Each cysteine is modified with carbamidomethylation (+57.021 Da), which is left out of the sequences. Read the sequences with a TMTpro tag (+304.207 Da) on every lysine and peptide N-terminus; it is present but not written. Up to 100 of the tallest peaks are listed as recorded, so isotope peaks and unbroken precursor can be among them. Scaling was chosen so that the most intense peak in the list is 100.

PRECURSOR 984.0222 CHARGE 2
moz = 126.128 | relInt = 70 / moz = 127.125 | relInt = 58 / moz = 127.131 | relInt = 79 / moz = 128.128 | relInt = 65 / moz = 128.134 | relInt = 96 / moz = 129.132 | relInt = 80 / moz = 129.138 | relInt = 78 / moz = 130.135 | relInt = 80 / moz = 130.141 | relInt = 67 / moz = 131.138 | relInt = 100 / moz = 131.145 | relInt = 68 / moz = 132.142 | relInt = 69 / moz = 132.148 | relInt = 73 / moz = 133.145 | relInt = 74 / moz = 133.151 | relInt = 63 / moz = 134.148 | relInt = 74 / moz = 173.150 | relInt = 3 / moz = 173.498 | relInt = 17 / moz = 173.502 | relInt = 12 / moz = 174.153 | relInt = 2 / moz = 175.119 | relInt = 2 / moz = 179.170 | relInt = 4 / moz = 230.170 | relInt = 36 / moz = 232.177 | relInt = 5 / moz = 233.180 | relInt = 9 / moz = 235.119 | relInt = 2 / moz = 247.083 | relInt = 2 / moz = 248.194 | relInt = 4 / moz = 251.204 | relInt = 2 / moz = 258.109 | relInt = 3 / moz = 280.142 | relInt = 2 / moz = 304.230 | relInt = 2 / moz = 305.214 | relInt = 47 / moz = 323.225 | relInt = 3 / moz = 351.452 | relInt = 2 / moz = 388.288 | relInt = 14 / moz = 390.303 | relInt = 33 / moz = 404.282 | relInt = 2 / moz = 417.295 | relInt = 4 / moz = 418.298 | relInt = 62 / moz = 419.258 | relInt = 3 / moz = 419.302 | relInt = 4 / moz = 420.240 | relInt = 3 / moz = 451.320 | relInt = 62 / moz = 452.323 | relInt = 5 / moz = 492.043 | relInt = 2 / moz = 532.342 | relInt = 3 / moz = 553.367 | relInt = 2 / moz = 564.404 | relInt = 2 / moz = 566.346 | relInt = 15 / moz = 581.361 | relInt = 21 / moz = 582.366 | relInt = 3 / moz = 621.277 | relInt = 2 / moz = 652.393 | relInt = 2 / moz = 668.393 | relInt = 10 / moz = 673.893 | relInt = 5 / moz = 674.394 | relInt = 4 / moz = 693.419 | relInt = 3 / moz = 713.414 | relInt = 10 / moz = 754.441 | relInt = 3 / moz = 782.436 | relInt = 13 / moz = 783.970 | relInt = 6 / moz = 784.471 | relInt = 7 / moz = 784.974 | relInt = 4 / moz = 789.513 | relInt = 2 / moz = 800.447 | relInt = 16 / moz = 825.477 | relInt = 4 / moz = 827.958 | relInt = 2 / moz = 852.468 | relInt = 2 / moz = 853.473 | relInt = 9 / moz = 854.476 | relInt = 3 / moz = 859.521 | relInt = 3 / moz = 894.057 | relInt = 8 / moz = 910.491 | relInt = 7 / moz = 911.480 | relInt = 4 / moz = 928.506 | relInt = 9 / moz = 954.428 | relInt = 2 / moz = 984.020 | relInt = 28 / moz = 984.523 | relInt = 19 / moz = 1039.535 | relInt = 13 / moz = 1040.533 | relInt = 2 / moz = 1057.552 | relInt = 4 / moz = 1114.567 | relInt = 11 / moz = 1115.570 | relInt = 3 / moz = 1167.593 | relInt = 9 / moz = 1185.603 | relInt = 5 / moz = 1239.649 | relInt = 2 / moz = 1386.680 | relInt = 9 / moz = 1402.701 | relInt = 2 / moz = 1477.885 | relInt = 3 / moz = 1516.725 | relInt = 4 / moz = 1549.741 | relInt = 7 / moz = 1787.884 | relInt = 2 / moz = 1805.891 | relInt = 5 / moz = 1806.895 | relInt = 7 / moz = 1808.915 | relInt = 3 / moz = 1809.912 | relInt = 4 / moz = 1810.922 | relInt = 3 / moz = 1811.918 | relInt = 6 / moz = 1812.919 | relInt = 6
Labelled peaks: 126.128: reporter, 127.125: reporter, 127.131: reporter, 128.128: reporter, 128.134: reporter, 129.132: reporter, 129.138: reporter, 130.135: reporter, 130.141: reporter, 131.138: reporter, 131.145: reporter, 132.142: reporter, 132.148: reporter, 133.145: reporter, 133.151: reporter, 134.148: reporter, 258.109: internal-EQ, 305.214: intact tag, 390.303: a(1), 418.298: b(1), 419.302: b(1) isotope, 451.320: y(1), 452.323: y(1) isotope, 553.367: a(2), 566.346: y(2), 581.361: b(2), 582.366: b(2) isotope, 668.393: b(3), 713.414: y(3), 754.441: a(4), 782.436: b(4), 800.447: y(4), 825.477: a(5), 853.473: b(5), 854.476: b(5) isotope, 910.491: b(6), 911.480: y(5)-NH3, 928.506: y(5), 984.020: parent^2, 984.523: parent^2 isotope, 1039.535: b(7), 1040.533: b(7) isotope, 1057.552: y(6), 1114.567: y(7), 1115.570: y(7) isotope, 1167.593: b(8), 1185.603: y(8), 1386.680: y(10), 1516.725: b(11), 1549.741: y(11)
Likeliest peptide: IYSNAGEQSFDK, 99%
Modifications: only the fixed ones
Chemical formula: C75[13C]14H137N17[15N]4O28
Calculated mass: 1966.0293 Da
Mass error: +0.3 ppm
Bonds covered: 11 of 11
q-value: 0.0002
Order not fixed by the main ion series: none

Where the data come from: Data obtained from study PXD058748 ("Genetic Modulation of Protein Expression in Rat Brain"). organism=Rattus norvegicus. Recorded for this sample: material: whole brain. Enzymatic digestion was performed using trypsin. Spectra were recorded on Orbitrap Fusion using HCD fragmentation.